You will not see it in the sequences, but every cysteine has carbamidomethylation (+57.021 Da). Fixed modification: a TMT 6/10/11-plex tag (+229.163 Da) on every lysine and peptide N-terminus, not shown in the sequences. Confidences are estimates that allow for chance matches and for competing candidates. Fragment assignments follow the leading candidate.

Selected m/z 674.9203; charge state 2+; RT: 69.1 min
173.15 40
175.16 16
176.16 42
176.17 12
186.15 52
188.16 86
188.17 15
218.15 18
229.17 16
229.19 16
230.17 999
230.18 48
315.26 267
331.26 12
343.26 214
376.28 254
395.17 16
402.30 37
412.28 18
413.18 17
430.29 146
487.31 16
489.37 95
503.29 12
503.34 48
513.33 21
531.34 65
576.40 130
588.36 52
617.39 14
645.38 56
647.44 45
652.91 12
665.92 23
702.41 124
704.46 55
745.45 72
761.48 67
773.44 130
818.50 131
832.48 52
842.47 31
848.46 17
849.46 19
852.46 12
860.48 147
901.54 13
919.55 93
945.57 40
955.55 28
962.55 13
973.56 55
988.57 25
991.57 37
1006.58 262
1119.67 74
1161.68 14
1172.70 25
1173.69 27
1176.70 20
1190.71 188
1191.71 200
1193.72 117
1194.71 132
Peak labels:
| m/z | ion |
|---|---|
| 230.17 | cleaved tag |
| 315.26 | a1 |
| 343.26 | b1 |
| 376.28 | y1 |
| 402.30 | a2 |
| 412.28 | b2-H2O |
| 430.29 | b2 |
| 489.37 | y2 |
| 503.34 | a3 |
| 513.33 | b3-H2O |
| 531.34 | b3 |
| 576.40 | y3 |
| 588.36 | b4 |
| 617.39 | a5 |
| 645.38 | b5 |
| 647.44 | y4 |
| 665.92 | parent-H2O++ |
| 702.41 | b6 |
| 704.46 | y5 |
| 745.45 | a7 |
| 761.48 | y6 |
| 773.44 | b7 |
| 818.50 | y7 |
| 832.48 | a8 |
| 842.47 | b8-H2O |
| 860.48 | b8 |
| 901.54 | y8-H2O |
| 919.55 | y8 |
| 945.57 | a9 |
| 955.55 | b9-H2O |
| 973.56 | b9 |
| 988.57 | y9-H2O |
| 1006.58 | y9 |
Peptide call: ISTGGGASLK
Assignment confidence: 0.99
Mods: only the fixed ones
Theoretical neutral mass: 1347.8128 Da
Bond coverage: 9 of 9
Organism: Desulfitobacterium hafniense
Precursor neutral mass: 1347.826 Da

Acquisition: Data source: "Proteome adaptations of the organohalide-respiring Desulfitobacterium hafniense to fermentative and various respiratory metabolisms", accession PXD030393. The biological material was derived from Desulfitobacterium hafniense DCB-2. The sample: strain: DCB-2; material: cells; extract: OFF-Gel peptide fraction; fraction: 12. The proteins had been digested by trypsin. Instrument used: Orbitrap Fusion Lumos. Fragmentation used: HCD.